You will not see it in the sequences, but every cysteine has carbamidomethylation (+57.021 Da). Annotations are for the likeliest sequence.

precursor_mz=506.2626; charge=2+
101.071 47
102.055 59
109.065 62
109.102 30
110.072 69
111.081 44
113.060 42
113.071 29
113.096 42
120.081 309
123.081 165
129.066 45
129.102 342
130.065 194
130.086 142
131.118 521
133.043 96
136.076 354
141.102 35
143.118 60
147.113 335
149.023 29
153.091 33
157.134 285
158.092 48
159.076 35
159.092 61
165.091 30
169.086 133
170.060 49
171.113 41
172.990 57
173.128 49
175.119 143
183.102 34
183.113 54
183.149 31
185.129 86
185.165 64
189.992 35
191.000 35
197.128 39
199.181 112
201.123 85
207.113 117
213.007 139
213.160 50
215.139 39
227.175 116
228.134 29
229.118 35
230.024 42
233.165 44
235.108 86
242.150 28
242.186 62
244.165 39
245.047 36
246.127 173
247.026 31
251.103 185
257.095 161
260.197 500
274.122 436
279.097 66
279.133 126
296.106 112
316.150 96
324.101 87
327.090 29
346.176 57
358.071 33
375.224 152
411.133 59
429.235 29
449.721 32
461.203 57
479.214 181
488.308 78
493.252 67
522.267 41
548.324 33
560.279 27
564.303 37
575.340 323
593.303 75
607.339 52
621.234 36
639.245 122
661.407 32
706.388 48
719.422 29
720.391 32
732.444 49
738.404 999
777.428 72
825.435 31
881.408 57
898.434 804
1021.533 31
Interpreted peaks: y6 738.404, y7 898.434, y2 260.197, b2 274.122, Y immonium 136.076, y1-H2O 129.102, y1 147.113, y5 575.340, int. YSLD 479.214, a2 246.127, y3 375.224, y1-NH3 130.086, int. SLD 316.150, C(cam) immonium 133.043, y4 488.308, y2-H2O 242.186, int. CYS 411.133, y7-NH3 881.408, y6-H2O 720.391, y7++ 449.721, int. SLDL 429.235
Call: ICYSLDLK
ID confidence: 99%
Mods: only the fixed ones; Mass error: -0.0 ppm; Stretches of unproven order: none

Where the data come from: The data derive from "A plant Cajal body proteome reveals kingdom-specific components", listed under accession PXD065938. Sample organism: Nicotiana benthamiana. Conditions of this sample: material: leaf; extract: streptavidin-enriched biotinylated proteins; treatment: biotin labelling; method: Q Exactive HF, top7; pooled peak list. Peptides were generated by digestion with trypsin. Where isotope peaks gave a fragment's charge, it was converted to its singly charged m/z.